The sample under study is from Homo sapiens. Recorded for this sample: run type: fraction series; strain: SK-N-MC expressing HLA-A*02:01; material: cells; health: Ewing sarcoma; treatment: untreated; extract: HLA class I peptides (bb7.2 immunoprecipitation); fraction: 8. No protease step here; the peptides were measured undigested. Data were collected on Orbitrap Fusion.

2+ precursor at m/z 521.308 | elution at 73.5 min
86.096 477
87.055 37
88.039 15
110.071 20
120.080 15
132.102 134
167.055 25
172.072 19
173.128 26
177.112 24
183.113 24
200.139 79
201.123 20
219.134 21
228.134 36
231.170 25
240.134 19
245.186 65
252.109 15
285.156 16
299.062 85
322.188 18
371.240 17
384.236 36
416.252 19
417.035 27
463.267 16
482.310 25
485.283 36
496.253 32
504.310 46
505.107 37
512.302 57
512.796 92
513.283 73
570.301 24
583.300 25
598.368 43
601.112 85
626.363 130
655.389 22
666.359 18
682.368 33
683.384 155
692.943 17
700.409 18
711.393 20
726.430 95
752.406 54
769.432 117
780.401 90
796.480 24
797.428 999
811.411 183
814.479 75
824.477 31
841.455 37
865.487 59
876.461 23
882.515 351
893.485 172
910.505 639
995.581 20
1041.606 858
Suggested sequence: NLREIGNLL - 0.99
Formula: C45H80N14O14; Calculated monoisotopic mass: 1040.5978 Da; Intensity explained: 79%; Bond coverage: 7 of 8; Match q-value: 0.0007; Measured neutral mass: 1040.601 Da; Order taken from the database: N1-L2
Peak assignments: y1 at 132.102 | y2 at 245.186 | y4 at 416.252 | y7 at 814.479 | b2 at 228.134 | b3 at 384.236 | b4 at 513.283 | b5 at 626.363 | b6 at 683.384 | b7 at 797.428 | b8 at 910.505 | b4-NH3 at 496.253 | b6-NH3 at 666.359 | b7-NH3 at 780.401 | b8-NH3 at 893.485 | a1 at 87.055 | a2 at 200.139 | a4 at 485.283 | a5 at 598.368 | a6 at 655.389 | a7 at 769.432 | a8 at 882.515 | precursor-H2O++ at 512.302 | precursor-NH3++ at 512.796 | precursor at 1041.606 | int(GN) at 172.072 | int(IGN) at 285.156 | immonium L/I at 86.096